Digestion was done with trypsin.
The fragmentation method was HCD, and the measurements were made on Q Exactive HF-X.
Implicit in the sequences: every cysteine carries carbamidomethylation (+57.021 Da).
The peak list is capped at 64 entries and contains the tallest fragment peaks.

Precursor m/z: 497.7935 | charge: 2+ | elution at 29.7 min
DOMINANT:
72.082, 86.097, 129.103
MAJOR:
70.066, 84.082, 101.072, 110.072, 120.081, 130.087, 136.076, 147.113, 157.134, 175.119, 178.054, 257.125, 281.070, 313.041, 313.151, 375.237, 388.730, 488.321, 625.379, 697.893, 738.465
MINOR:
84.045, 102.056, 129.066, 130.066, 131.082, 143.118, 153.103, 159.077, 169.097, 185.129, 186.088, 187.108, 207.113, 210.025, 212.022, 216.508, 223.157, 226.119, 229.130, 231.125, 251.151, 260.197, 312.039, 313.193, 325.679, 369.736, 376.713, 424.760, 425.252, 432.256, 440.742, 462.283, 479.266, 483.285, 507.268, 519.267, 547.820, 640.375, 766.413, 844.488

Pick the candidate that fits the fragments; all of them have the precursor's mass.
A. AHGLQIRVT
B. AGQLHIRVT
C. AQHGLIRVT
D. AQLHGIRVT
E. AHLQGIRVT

B = AGQLHIRVT. The matched b and y ions number 5 for A, 10 for B, 5 for C, 5 for D and 5 for E.

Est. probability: 0.99
Peaks accounted for:
| m/z | ion |
|---|---|
| 72.082 | imm V |
| 84.045 | imm Q-NH3 |
| 86.097 | imm L/I |
| 101.072 | a2+ |
| 102.056 | y1-H2O+ |
| 110.072 | imm H |
| 129.066 | b2+ |
| 229.130 | a3+ |
| 257.125 | b3+ |
| 313.193 | y5++ |
| 369.736 | y6++ |
| 375.237 | y3+ |
| 388.730 | b7++ |
| 424.760 | y7-H2O++ |
| 425.252 | y7-NH3++ |
| 488.321 | y4+ |
| 507.268 | b5+ |
| 625.379 | y5+ |
| 738.465 | y6+ |